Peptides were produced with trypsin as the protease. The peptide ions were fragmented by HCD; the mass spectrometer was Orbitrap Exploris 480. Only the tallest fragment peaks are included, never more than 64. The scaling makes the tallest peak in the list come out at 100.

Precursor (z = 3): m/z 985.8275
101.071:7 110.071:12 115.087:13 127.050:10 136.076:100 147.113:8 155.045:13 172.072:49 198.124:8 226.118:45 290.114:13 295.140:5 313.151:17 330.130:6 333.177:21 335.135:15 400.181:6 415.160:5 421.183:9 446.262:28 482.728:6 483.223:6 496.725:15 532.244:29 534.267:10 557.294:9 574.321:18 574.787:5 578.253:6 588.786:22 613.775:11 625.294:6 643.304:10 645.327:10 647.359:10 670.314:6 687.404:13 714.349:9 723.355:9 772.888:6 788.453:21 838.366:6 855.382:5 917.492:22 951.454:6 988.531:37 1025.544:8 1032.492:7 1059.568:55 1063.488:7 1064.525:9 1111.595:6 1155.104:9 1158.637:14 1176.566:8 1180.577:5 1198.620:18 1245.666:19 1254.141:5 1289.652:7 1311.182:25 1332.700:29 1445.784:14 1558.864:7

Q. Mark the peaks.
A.
- 101.071: imm(Q)
- 110.071: imm(H)
- 136.076: imm(Y)
- 147.113: y1+
- 155.045: b2-NH3+
- 172.072: b2+
- 198.124: PQ-CO internal
- 226.118: PQ internal
- 295.140: PQS-H2O internal
- 313.151: PQS internal
- 333.177: y3+
- 335.135: b3+
- 400.181: PQSS internal
- 415.160: b4-NH3+
- 421.183: APDH internal
- 446.262: y4+
- 534.267: PDHAL internal
- 557.294: y5-NH3+
- 574.321: y5+
- 687.404: y6+
- 788.453: y7+
- 917.492: y8+
- 988.531: y9+
- 1025.544: y20++
- 1059.568: y10+
- 1111.595: y22++
- 1155.104: y23++
- 1158.637: y11+
- 1198.620: y24++
- 1245.666: y12+
- 1254.141: y25-NH3++
- 1311.182: y26++
- 1332.700: y13+
- 1445.784: y14+
- 1558.864: y15+

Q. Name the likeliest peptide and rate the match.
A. GNYPQSSTAAPDHALLSSVAAETLQLGEK
Confidence: 99%

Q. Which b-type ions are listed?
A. b2 and b3.

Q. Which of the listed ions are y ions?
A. y1, y3, y4, y5, y6, y7, y8, y9, y10, y11, y12, y13, y14, y15, y20, y22, y23, y24 and y26.

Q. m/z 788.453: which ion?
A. m/z: 788.453 | Ion: y7+ | Description: the last 7 residues (TLQLGEK), charge 1+